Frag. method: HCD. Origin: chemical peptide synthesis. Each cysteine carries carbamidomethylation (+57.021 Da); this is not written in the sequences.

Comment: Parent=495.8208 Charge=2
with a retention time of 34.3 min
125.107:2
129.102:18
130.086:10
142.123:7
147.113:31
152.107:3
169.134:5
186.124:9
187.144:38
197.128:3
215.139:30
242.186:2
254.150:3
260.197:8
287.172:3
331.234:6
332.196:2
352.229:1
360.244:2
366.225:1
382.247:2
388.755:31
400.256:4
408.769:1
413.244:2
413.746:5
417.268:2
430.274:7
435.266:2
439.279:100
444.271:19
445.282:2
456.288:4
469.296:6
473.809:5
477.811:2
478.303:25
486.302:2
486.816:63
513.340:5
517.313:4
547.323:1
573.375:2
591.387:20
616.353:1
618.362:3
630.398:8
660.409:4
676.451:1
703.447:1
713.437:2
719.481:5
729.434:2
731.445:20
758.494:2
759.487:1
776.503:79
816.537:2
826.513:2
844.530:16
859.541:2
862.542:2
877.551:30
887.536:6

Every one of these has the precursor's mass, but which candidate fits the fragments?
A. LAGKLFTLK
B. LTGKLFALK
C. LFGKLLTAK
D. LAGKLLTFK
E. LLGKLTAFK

Answer: B (LTGKLFALK).

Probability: 99%
Fragment matches: 129.102: y_1-18, 130.086: y_1-17, 147.113: y_1, 186.124: internal GK, 187.144: a_2, 197.128: b_2-18, 215.139: b_2, 242.186: y_2-18, 254.150: b_3-18, 260.197: y_2, 287.172: internal TGK, 331.234: y_3, 332.196: internal LFA, 360.244: y_6^2+, 366.225: b_7^2+, 382.247: b_4-18, 388.755: y_7^2+, 400.256: b_4, 430.274: y_8-18^2+, 439.279: y_8^2+, 445.282: internal LFAL, 478.303: y_4, 486.816: precursor-18^2+, 513.340: b_5, 591.387: y_5, 660.409: b_6, 703.447: a_7, 713.437: b_7-18, 719.481: y_6, 731.445: b_7, 776.503: y_7, 816.537: a_8, 826.513: b_8-18, 844.530: b_8, 859.541: y_8-18, 877.551: y_8